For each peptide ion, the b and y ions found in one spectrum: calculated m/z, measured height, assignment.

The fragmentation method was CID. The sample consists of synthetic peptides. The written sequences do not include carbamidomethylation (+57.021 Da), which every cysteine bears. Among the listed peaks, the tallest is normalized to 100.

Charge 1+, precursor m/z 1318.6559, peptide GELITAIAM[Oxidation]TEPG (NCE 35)
585.324 3 b6
621.255 2 y6
698.408 10 b7
734.339 1 y7
769.445 6 b8
805.376 2 y8
916.481 12 b9
1017.529 17 b10
1146.571 100 b11
1243.624 7 b12

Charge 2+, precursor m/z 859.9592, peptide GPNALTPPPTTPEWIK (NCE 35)
340.162 2 b4
453.246 4 b5
554.293 17 b6
583.316 1 y10²⁺
633.840 2 y11²⁺
651.346 1 b7
672.372 4 y5
773.419 2 y6
831.448 7 y15²⁺
845.452 2 b9
946.499 1 b10
971.520 1 y8
1047.547 3 b11
1068.572 5 y9
1165.625 100 y10
1266.673 24 y11
1379.757 3 y12

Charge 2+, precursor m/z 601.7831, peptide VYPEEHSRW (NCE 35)
263.139 3 b2
422.191 2 y6²⁺
448.230 3 y3
470.717 100 y7²⁺
489.234 2 b4
499.738 6 b8²⁺
552.249 6 y8²⁺
585.289 4 y4
618.277 1 b5
714.332 3 y5
755.336 2 b6
842.368 2 b7
843.374 2 y6
940.427 16 y7
998.469 2 b8

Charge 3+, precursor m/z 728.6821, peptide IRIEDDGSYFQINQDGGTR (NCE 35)
253.122 2 y5²⁺
270.192 3 b2
276.167 7 y2
314.177 2 b5²⁺
317.151 2 y6²⁺
333.188 11 y3
371.690 5 b6²⁺
374.173 8 y7²⁺
383.277 2 b3
390.210 12 y4
400.201 2 b7²⁺
430.715 6 y8²⁺
443.717 2 b8²⁺
494.744 6 y9²⁺
505.237 49 y5
512.319 6 b4
525.249 12 b9²⁺
568.278 24 y10²⁺
598.783 21 b10²⁺
627.346 9 b5
633.295 33 y6
649.810 14 y11²⁺
662.812 95 b11²⁺
693.326 13 y12²⁺
719.354 100 b12²⁺
721.837 1 y13²⁺
742.373 5 b6
747.338 86 y7
776.376 30 b13²⁺
779.350 2 y14²⁺
799.394 5 b7
836.864 6 y15²⁺
840.405 59 b14²⁺
860.422 50 y8
886.427 14 b8
897.918 6 b15²⁺
901.385 1 y16²⁺
926.429 28 b16²⁺
954.940 7 b17²⁺
957.927 3 y17²⁺
988.481 20 y9
1005.464 11 b18²⁺
1049.490 38 b9
1135.549 6 y10
1196.558 12 b10
1324.617 12 b11
1437.701 7 b12

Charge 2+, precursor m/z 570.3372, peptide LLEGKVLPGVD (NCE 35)
227.175 12 b2
233.113 2 y2
290.135 4 y3
356.218 4 b3
387.187 80 y4
392.732 5 y8²⁺
413.239 2 b4
425.773 4 b8²⁺
454.284 11 b9²⁺
457.253 14 y9²⁺
500.271 10 y5
503.818 73 b10²⁺
513.795 21 y10²⁺
541.334 31 b5
599.340 3 y6
640.403 8 b6
727.435 3 y7
753.487 100 b7
784.456 13 y8
850.540 3 b8
907.561 7 b9
913.499 43 y9
1006.630 2 b10
1026.583 5 y10

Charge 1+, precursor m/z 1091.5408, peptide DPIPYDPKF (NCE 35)
326.171 19 b3
391.234 64 y3
423.224 3 b4
506.261 6 y4
586.287 44 b5
669.324 2 y5
701.314 100 b6
766.377 92 y6
879.461 8 y7
926.462 4 b8
976.514 65 y8

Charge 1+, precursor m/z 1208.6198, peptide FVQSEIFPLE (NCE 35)
358.197 4 y3
375.203 2 b3
505.266 31 y4
591.277 7 b5
618.350 5 y5
704.361 26 b6
834.424 23 y7
851.430 100 b7
948.483 6 b8
962.483 3 y8
1061.567 28 b9